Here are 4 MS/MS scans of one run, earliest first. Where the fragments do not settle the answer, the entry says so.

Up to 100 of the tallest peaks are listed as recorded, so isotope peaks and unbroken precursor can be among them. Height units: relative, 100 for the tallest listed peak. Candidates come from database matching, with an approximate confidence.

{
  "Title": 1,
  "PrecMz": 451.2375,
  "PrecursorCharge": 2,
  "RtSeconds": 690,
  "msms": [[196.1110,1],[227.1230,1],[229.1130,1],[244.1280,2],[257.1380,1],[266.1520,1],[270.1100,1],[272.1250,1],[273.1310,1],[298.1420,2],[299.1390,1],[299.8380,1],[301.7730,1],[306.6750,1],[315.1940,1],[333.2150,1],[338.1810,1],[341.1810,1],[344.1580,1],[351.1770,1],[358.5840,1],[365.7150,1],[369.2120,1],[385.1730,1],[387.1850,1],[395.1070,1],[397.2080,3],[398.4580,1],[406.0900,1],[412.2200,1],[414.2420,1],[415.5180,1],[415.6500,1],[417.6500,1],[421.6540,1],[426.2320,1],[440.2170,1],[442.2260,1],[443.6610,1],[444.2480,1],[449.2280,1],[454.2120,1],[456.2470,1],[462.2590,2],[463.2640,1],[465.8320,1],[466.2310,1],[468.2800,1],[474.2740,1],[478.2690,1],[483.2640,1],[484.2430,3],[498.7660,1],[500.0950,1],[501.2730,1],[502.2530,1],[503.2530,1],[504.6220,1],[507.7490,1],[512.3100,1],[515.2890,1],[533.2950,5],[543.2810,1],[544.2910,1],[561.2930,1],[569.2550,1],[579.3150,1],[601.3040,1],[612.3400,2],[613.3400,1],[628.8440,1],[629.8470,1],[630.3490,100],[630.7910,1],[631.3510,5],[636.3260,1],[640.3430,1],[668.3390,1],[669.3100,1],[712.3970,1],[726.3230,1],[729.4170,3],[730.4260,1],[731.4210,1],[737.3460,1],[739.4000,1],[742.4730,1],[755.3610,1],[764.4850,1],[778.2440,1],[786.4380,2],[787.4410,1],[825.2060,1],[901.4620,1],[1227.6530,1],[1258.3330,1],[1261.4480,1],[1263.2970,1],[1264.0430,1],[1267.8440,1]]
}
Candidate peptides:
  N(+0.98)GVPAEVSK, confident, 98%
Peaks accounted for:
ion	m/z
a3	244.1280
b3	272.1250
b3 M+1	273.1310
internal PAE	298.1420
y6-H2O(2+)	306.6750
y3	333.2150
internal VPAE	397.2080
a5	412.2200
b5	440.2170
y4-H2O	444.2480
y4	462.2590
y4 M+1	463.2640
internal PAEVS	484.2430
y5-H2O	515.2890
y5	533.2950
b6	569.2550
y6-H2O	612.3400
y6-H2O M+1	613.3400
y6	630.3490
y6 M+1	631.3510
y7-NH3	712.3970
y7	729.4170
y7 M+1	730.4260
b8-H2O	737.3460
b8	755.3610
y8	786.4380
y8 M+1	787.4410
precursor	901.4620

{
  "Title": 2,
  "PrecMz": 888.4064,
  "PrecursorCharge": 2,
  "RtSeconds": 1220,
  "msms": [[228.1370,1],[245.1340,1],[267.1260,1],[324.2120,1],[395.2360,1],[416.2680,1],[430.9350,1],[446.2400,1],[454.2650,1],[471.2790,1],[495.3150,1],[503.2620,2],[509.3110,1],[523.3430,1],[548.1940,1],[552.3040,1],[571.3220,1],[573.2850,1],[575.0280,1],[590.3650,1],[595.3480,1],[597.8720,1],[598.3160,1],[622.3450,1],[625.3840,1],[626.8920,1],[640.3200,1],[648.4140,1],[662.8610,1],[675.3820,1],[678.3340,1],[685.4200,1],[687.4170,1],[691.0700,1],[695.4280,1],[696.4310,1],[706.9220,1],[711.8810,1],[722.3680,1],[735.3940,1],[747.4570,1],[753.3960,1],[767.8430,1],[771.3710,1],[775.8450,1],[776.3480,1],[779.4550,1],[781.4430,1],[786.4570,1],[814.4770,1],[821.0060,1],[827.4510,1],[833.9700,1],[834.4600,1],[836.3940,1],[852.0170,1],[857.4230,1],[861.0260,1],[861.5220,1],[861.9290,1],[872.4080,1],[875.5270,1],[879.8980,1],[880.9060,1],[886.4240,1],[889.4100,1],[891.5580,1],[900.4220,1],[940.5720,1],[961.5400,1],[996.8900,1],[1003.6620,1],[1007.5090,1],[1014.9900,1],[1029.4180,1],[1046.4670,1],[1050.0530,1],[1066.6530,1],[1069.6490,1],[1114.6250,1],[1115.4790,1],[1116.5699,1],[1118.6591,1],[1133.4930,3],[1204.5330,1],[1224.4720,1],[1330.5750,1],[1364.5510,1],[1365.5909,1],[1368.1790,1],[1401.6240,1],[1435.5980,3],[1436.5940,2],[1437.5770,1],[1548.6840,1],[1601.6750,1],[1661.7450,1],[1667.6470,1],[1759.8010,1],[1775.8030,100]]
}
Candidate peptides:
  NLLAC(+57.02)ASC(+71.04)TMHGAEAR, possible, 40%
Peaks accounted for:
ion	m/z
b2	228.1370
b4-NH3	395.2360
y4	446.2400
y5	503.2620
y6	640.3200
y7	771.3710
y8	872.4080
precursor-NH3(2+)	879.8980
y9	1046.4670
y10-H2O	1115.4790
y10	1133.4930
y11	1204.5330
b12	1330.5750
y12	1364.5510
b13	1401.6240
y13	1435.5980
y13 M+1	1436.5940
y14	1548.6840
precursor	1775.8030

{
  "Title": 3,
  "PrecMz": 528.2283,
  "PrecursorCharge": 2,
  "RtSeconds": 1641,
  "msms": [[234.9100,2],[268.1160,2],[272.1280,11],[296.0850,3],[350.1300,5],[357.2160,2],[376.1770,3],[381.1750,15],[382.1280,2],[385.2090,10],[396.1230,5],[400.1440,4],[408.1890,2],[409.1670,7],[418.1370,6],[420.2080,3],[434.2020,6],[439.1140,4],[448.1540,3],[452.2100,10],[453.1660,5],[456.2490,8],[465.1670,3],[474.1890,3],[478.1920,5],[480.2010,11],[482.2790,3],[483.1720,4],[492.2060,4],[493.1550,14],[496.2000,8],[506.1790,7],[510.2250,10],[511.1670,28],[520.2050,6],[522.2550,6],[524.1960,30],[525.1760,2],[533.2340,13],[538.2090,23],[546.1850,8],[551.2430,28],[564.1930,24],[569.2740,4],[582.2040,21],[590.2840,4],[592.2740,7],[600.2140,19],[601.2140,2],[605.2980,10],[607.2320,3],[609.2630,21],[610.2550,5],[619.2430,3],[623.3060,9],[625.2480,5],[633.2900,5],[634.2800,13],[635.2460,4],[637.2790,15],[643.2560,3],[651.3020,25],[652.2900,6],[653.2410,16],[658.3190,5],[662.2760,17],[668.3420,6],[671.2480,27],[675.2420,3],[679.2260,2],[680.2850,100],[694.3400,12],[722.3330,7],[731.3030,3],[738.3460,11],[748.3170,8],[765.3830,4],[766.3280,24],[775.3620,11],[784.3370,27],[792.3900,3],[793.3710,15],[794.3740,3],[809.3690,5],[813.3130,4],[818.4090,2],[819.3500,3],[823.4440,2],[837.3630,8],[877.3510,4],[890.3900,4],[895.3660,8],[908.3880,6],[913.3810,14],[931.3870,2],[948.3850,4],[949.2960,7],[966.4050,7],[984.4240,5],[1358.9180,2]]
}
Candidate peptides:
  AAELAAELDE + an aluminium ion in place of three protons (+23.958 Da) (site open), probable, 90%
Peaks accounted for:
ion	m/z
b3	272.1280
internal AAE(+23.96)	296.0850
a4	357.2160
y3	376.1770
b4	385.2090
internal LAAE(+23.96)	409.1670
b5	456.2490
y4-H2O	511.1670
y5-H2O	582.2040
y5	600.2140
y5 M+1	601.2140
a7	652.2900
y6-H2O	653.2410
b7-H2O	662.2760
y6	671.2480
b7	680.2850
a8	765.3830
y7-H2O	766.3280
b8-H2O	775.3620
y7	784.3370
b8	793.3710
b8 M+1	794.3740
b9-H2O	890.3900
y8-H2O	895.3660
b9	908.3880
y8	913.3810
y9-H2O	966.4050
y9	984.4240

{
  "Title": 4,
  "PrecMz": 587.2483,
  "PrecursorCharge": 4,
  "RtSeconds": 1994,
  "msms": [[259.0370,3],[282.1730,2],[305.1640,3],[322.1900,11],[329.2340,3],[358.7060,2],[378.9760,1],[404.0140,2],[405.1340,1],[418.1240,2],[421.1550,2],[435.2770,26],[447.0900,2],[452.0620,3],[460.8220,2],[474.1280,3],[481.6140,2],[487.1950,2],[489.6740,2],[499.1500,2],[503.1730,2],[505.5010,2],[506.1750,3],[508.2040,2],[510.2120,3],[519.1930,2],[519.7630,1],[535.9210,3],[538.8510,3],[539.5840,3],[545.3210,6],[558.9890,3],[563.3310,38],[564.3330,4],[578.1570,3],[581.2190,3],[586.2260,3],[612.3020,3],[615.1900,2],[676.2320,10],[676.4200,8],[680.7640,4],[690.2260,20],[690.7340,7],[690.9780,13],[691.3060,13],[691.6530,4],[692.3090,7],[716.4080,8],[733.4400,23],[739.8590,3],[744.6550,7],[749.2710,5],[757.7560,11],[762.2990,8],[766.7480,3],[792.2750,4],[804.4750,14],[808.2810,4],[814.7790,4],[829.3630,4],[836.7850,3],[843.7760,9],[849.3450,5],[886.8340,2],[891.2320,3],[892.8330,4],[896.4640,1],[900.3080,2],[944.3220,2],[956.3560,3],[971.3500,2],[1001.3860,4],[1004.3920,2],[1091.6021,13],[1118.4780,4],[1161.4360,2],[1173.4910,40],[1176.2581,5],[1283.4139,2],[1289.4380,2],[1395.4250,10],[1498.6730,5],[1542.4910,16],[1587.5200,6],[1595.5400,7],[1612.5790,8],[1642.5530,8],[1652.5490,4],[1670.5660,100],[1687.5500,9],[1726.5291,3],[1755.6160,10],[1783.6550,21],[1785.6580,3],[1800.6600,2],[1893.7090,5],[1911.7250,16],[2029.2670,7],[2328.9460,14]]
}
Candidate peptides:
  DC(+57.02)SEKNDEYEAYAGLQLFR with a calcium ion in place of two protons (+37.947 Da) (unlocalised), probable, 90%
Peaks accounted for:
ion	m/z
y4(2+)	282.1730
y2-NH3	305.1640
y2	322.1900
y6-NH3(2+)	358.7060
y3	435.2770
b4-H2O	474.1280
b8(2+)	489.6740
y4-H2O	545.3210
y4	563.3310
y4 M+1	564.3330
y5	676.4200
b11(2+)	690.2260
b11(2+) M+1	690.7340
y17(3+)	690.9780
y17(3+) M+1	691.3060
y6-NH3	716.4080
y6	733.4400
y7	804.4750
b16(2+)	956.3560
b17-NH3(2+)	1004.3920
precursor(2+)	1173.4910
b12	1542.4910
b13-H2O	1595.5400
b14-H2O	1652.5490
b14	1670.5660
b15	1783.6550
b16-H2O	1893.7090
b16	1911.7250

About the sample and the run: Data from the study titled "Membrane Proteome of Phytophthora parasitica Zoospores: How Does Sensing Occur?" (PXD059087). Species sampled: Phytophthora nicotianae. The study asks which membrane proteins of Phytophthora parasitica zoospores could mediate environmental sensing, and whether they are polarized between flagella and cell body. Flagella and cell bodies were separated by vortexing, enriched for membrane proteins, gel-fractionated into bands and analysed by label-free LC-MS/MS in four biological replicates per fraction. Proteolysis: trypsin. Instrument: timsTOF Pro.